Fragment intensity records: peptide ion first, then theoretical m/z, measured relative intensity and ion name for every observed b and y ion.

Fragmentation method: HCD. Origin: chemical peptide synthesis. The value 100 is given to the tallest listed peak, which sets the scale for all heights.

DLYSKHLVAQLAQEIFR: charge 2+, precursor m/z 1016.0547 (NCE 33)
1075.589 100 [y(9)], 1174.658 98 [y(10)], 229.118 76 [b(2)], 392.182 69 [b(3)], 175.119 67 [y(1)]
857.452 62 [b(7)], 1287.742 60 [y(11)], 958.541 49 [y(16)(2+)], 763.410 47 [y(6)], 1424.801 42 [y(12)]
479.214 39 [b(4)], 322.187 34 [y(2)], 1004.552 33 [y(8)], 876.494 30 [y(7)], 712.904 20 [y(12)(2+)]
956.520 19 [b(8)], 564.314 19 [y(4)], 435.271 18 [y(3)], 607.309 14 [b(5)]

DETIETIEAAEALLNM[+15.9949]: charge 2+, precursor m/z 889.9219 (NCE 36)
280.096 100 [y(2)], 166.053 72 [y(1)], 245.077 69 [b(2)], 346.124 62 [b(3)], 393.180 27 [y(3)]
459.209 13 [b(4)], 588.251 8 [b(5)], 506.264 6 [y(4)], 689.299 6 [b(6)], 802.383 3 [b(7)]

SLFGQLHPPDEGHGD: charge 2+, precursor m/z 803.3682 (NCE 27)
823.322 100 [y(8)], 783.415 38 [b(7)], 960.381 22 [y(9)], 703.310 20 [y(13)(2+)], 708.339 13 [b(13)(2+)]
629.776 10 [y(12)(2+)], 736.849 10 [b(14)(2+)], 646.356 9 [b(6)], 1258.545 9 [y(12)], 201.123 9 [b(2)]
1073.465 9 [y(10)], 514.189 8 [y(5)], 726.269 8 [y(7)], 1278.611 8 [b(12)], 533.272 7 [b(5)]
385.147 6 [y(4)], 328.125 6 [y(3)], 405.213 5 [b(4)], 480.694 5 [y(9)(2+)], 1405.613 5 [y(13)]
1092.547 5 [b(10)], 629.216 4 [y(6)], 348.192 4 [b(3)]

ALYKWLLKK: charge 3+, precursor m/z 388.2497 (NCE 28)
489.810 100 [y(7)(2+)], 687.455 65 [y(5)], 546.352 30 [y(8)(2+)], 408.279 28 [y(6)(2+)], 388.292 26 [y(3)]
147.113 26 [y(1)], 275.208 23 [y(2)], 501.376 20 [y(4)], 185.128 19 [b(2)], 815.550 16 [y(6)]
662.366 5 [b(5)], 978.614 3 [y(7)], 476.287 2 [b(4)], 344.231 2 [y(5)(2+)], 775.450 2 [b(6)]
194.650 1 [y(3)(2+)], 348.192 1 [b(3)], 251.192 1 [y(4)(2+)], 331.687 1 [b(5)(2+)], 888.534 1 [b(7)]

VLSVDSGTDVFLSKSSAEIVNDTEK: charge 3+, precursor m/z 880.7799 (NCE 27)
1214.590 100 [y(23)(2+)], 1121.540 61 [y(21)(2+)], 213.160 27 [b(2)], 1064.026 25 [y(20)(2+)], 1171.074 21 [y(22)(2+)]
1020.510 19 [y(19)(2+)], 300.192 12 [b(3)], 834.428 11 [y(15)(2+)], 1192.569 11 [y(11)], 874.415 9 [b(9)]
1271.132 7 [y(24)(2+)], 941.476 7 [y(17)(2+)], 1407.696 6 [y(13)], 705.341 6 [y(6)], 818.425 6 [y(7)]
992.000 5 [y(18)(2+)], 606.273 5 [y(5)], 704.352 5 [y(13)(2+)], 1105.537 5 [y(10)], 377.203 4 [y(3)]
514.287 4 [b(5)], 760.894 4 [y(14)(2+)], 147.113 3 [y(1)]

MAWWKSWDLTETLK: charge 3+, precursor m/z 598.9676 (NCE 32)
1092.557 100 [y(9)], 832.428 43 [y(13)(2+)], 1220.652 42 [y(10)], 703.869 41 [y(11)(2+)], 819.446 40 [y(7)]
610.830 39 [y(10)(2+)], 796.909 38 [y(12)(2+)], 704.419 38 [y(6)], 591.335 36 [y(5)], 203.085 32 [b(2)]
1005.525 29 [y(8)], 361.245 19 [y(3)], 147.113 19 [y(1)], 490.287 15 [y(4)], 389.164 14 [b(3)]
1406.731 13 [y(11)], 260.197 12 [y(2)], 1091.477 4 [b(8)], 790.370 3 [b(6)], 1663.848 3 [y(13)]

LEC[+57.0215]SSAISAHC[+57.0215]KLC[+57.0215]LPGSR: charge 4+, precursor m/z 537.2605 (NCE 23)
635.303 100 [y(17)(3+)], 678.317 26 [y(18)(3+)], 243.134 20 [b(2)], 581.959 14 [y(16)(3+)], 693.342 7 [y(12)(2+)]
614.308 5 [y(10)(2+)], 416.225 4 [y(4)], 577.606 4 [b(15)(3+)], 872.435 4 [y(16)(2+)], 828.919 4 [y(15)(2+)]
552.948 4 [y(15)(3+)], 749.885 3 [y(13)(2+)], 545.778 3 [y(9)(2+)], 689.340 2 [y(6)], 500.259 2 [y(13)(3+)]
649.826 2 [y(11)(2+)], 403.165 2 [b(3)], 175.119 2 [y(1)]

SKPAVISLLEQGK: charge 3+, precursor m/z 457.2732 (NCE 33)
574.320 100 [y(5)], 483.293 67 [b(5)], 461.235 62 [y(4)], 774.436 59 [y(7)], 332.193 33 [y(3)]
687.404 28 [y(6)], 204.134 20 [y(2)], 683.409 18 [b(7)], 147.113 17 [y(1)], 216.134 14 [b(2)]
596.377 13 [b(6)], 384.224 10 [b(4)], 455.292 9 [b(9)(2+)], 287.663 8 [y(5)(2+)], 796.493 7 [b(8)]
342.208 7 [b(7)(2+)], 242.150 5 [b(5)(2+)], 344.205 4 [y(6)(2+)], 887.520 4 [y(8)], 157.097 2 [b(3)(2+)]
387.721 2 [y(7)(2+)], 313.187 2 [b(3)], 398.750 1 [b(8)(2+)], 298.692 1 [b(6)(2+)], 231.121 1 [y(4)(2+)]